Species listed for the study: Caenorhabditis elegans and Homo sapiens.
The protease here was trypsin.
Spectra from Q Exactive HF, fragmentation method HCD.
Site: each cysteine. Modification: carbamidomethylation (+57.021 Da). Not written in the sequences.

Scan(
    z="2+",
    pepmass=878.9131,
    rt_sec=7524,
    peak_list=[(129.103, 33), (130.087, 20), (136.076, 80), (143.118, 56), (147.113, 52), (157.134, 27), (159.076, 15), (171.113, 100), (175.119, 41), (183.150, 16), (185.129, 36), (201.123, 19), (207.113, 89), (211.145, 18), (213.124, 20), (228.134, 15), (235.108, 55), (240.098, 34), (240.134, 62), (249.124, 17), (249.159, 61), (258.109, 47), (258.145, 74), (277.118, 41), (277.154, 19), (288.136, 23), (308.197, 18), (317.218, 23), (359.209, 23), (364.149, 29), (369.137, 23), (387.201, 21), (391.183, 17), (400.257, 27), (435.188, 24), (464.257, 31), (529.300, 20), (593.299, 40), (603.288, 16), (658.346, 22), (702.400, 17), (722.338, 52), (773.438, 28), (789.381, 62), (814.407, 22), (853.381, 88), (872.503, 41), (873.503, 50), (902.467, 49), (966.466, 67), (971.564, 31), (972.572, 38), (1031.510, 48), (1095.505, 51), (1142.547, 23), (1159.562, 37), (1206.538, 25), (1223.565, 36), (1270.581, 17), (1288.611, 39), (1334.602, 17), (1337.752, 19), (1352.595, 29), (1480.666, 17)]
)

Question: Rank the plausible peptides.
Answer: VASFEQEIMEEM(ox)GIK
Confidence: secure

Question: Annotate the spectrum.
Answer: 171.11: b2, 853.38: y7, 258.15: b3, 966.47: y8, 789.38: y7-CH4SO, 240.13: b3-H2O, 143.12: a2, 722.34: y6, 147.11: y1, 1095.51: y9, 902.47: y8-CH4SO, 1031.51: y9-CH4SO, 593.30: y5, 1288.61: y11-CH4SO, 1159.56: y10-CH4SO, 1223.57: y10, 129.10: y1-H2O, 464.26: y4, 364.15: internal-SFE, 400.26: y4-CH4SO, 1206.54: y10-NH3, 435.19: internal-ASFE, 317.22: y3, 387.20: b4-H2O, 130.09: y1-NH3, 529.30: y5-CH4SO, 1334.60: y11-H2O